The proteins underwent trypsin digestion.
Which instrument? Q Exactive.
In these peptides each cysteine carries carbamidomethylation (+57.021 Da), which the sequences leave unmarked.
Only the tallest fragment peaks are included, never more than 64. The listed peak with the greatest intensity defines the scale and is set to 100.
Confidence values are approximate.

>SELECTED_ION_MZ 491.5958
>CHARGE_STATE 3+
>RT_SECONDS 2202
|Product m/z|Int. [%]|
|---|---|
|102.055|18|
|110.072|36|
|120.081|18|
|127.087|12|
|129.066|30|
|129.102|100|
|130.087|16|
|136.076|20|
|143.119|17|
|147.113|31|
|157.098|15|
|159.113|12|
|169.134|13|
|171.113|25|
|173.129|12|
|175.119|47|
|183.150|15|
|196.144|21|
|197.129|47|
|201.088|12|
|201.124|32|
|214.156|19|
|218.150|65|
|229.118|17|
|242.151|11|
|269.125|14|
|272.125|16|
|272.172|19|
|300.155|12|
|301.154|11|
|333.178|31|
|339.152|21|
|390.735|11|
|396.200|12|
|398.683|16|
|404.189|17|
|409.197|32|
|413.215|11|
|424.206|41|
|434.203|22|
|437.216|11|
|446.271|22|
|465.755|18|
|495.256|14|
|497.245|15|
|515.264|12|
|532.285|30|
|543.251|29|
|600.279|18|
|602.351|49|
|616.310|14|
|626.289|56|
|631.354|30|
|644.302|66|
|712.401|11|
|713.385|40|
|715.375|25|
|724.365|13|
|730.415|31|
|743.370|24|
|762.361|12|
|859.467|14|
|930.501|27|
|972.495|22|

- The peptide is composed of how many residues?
  13 residues in total.

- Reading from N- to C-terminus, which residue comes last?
  K = lysine.

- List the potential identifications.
  ERQETVQGVLDAK (prob. 0.99)

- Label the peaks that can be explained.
  102.055: a1, 129.102: y1-H2O, 130.087: y1-NH3, 147.113: y1, 201.124: y2-NH3, 218.150: y2, 269.125: b2-NH3, 300.155: int. LDA, 333.178: y3, 396.200: b3-H2O, 543.251: b4, 602.351: y6, 616.310: a5, 626.289: b5-H2O, 644.302: b5, 712.401: y7-H2O, 713.385: y7-NH3, 715.375: a6, 730.415: y7, 743.370: b6

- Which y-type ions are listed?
  y1, y2, y3, y6 and y7.

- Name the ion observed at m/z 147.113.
  At m/z 147.113: y1, corresponding to the last residue (K), charge 1+.

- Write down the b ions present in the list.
  b4, b5 and b6.